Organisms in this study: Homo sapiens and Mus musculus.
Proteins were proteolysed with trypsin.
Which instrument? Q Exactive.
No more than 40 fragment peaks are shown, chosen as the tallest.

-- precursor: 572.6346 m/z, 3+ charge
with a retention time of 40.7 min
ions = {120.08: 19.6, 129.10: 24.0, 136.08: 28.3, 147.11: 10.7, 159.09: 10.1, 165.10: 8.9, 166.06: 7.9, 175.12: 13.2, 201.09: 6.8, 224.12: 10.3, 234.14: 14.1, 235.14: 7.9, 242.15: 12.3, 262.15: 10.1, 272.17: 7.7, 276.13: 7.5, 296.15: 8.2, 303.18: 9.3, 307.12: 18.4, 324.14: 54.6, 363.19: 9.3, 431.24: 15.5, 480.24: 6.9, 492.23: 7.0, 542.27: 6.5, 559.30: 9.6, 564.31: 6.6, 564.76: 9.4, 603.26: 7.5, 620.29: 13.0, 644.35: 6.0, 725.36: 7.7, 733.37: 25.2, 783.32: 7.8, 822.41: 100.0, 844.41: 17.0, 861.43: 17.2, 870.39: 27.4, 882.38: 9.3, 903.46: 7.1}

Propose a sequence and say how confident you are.
QKQQQTLQLQEESK (0.99)

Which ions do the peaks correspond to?
120.08	b2-18^2+
129.10	y1-18
147.11	y1
234.14	y2
363.19	y3
492.23	y4
603.26	y5-17
620.29	y5
725.36	b6-17
733.37	y6
844.41	y7-17
861.43	y7

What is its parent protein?
Envoplakin (EVPL, Q92817, Homo sapiens), residues 1605 to 1618.

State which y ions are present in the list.
y1, y2, y3, y4, y5, y6 and y7.